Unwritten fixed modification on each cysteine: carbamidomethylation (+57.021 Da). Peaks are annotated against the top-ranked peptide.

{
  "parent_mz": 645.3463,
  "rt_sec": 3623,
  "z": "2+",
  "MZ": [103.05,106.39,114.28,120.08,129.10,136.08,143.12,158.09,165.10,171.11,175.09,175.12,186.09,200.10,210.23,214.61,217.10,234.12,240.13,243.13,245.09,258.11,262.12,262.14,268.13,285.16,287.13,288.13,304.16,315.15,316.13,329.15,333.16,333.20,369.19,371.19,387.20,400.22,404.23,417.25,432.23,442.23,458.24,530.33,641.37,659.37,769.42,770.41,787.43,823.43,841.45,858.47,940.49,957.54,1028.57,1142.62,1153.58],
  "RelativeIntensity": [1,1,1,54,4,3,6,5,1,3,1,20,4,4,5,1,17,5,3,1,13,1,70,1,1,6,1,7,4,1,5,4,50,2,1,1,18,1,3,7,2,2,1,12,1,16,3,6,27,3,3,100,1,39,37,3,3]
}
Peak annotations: 175.12 [y1 +R] | 304.16 [y2 +E] | 417.25 [y3 +I] | 530.33 [y4 +I] | 659.37 [y5 +E] | 787.43 [y6 +Q] | 858.47 [y7 +A] | 957.54 [y8 +V] | 1028.57 [y9 +A] | 1142.62 [y10 +N] | 262.12 [b2 +FN] | 333.16 [b3 +A] | 432.23 [b4 +V] | 158.09 [y1-NH3] | 287.13 [y2-NH3] | 400.22 [y3-NH3] | 641.37 [y5-H2O] | 769.42 [y6-H2O] | 770.41 [y6-NH3] | 841.45 [y7-NH3] | 245.09 [b2-NH3] | 315.15 [b3-H2O] | 316.13 [b3-NH3] | 234.12 [a2] | 404.23 [a4] | 143.12 [int AV-CO] | 171.11 [int AV] | 186.09 [int NA] | 200.10 [int AQ] | 243.13 [int EI] | 258.11 [int QE] | 285.16 [int NAV] | 329.15 [int AQE] | 371.19 [int QEI] | 442.23 [int AQEI] | 120.08 [imm. F]
Best candidate: FNAVAQEIIER, probability 99%
Modified residues: none
Molecular formula: C57H92N16O18
Precursor error: +0.4 ppm
Bonds covered: 10 of 10
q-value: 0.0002
Observed mass: 1288.678 Da

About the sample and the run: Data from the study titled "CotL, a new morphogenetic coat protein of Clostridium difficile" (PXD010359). Taxon: Clostridioides difficile 630. Recorded for this sample: strain: 630; material: spores; extract: total spore proteins, urea 8 M. Enzyme: trypsin. MS instrument: Q Exactive HF | fragmentation: HCD.